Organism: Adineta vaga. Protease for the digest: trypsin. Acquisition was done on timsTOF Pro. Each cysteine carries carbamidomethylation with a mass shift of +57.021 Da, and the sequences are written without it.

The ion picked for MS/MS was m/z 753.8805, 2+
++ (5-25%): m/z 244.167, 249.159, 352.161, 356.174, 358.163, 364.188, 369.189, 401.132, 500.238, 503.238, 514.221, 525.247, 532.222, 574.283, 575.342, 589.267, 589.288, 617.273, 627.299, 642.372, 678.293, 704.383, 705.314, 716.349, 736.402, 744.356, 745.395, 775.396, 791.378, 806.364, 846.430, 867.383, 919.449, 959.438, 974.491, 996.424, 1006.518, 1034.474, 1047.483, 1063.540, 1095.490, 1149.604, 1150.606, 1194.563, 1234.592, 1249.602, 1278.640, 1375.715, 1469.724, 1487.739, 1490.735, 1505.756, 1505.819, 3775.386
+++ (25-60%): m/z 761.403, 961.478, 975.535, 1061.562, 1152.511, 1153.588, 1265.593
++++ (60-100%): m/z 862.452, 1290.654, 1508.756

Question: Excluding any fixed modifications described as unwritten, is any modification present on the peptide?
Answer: None.

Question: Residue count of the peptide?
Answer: Residues: 14.

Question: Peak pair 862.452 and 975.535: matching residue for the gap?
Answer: Gap: 113.083 | Match: leucine or isoleucine (L/I) | Residue mass: 113.084

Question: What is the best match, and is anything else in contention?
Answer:
1. IDESSITGETDLVK, 99%

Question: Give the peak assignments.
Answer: [(862.452, "y8"), (761.403, "y7"), (975.535, "y9"), (514.221, "b5-H2O"), (1278.640, "y12"), (575.342, "y5"), (627.299, "b6-H2O"), (1149.604, "y11"), (532.222, "b5"), (704.383, "y6"), (358.163, "b3")]

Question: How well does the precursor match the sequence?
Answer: The m/z calculates to 753.8803, so the error is +0.2 ppm.

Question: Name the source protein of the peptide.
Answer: Calcium-transporting ATPase (B3G3X4), residues 227 to 240; number of other genes with the same peptide: 8.

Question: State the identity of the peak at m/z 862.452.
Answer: The peak at m/z 862.452 is assigned to y8, which represents the last 8 residues (TGETDLVK), charge 1+.

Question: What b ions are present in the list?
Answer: b3 and b5.